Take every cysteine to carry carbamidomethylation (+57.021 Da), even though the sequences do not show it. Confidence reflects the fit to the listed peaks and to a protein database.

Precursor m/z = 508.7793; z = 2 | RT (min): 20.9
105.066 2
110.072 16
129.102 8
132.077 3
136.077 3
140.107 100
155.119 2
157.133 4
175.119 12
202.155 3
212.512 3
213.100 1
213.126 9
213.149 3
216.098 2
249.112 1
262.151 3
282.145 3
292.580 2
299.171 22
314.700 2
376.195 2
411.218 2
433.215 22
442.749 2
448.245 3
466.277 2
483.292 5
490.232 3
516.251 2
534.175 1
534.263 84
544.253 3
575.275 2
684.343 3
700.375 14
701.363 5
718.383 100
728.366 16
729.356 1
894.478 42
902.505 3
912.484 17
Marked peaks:
175.119  y1 +R
262.151  y2 +S
376.195  y3 +N
433.215  y4 +G
534.263  y5 +T
718.383  y6 +K(+56.03)
902.505  y7 +K(+56.03)
299.171  b2 +NK(+56.03)
483.292  b3 +K(+56.03)
516.251  y5-H2O
700.375  y6-H2O
701.363  y6-NH3
442.749  y7-H2O++
282.145  b2-NH3
Best candidate: NK(+56.03)K(+56.03)TGNSR, probable, 90%
Chemical formula: C41H73N15O15; Theoretical neutral mass: 1015.5411 Da; Matched intensity: 52%; Bonds covered: 7 of 7; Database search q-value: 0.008; From protein: Ribosome biogenesis protein 15 (NOP15, P53927); Observed mass: 1015.544 Da; Stretches of unproven order: none

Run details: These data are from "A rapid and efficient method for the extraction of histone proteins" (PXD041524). Species: Saccharomyces cerevisiae. The protease here was trypsin. Mass spectrometer: Q Exactive HF.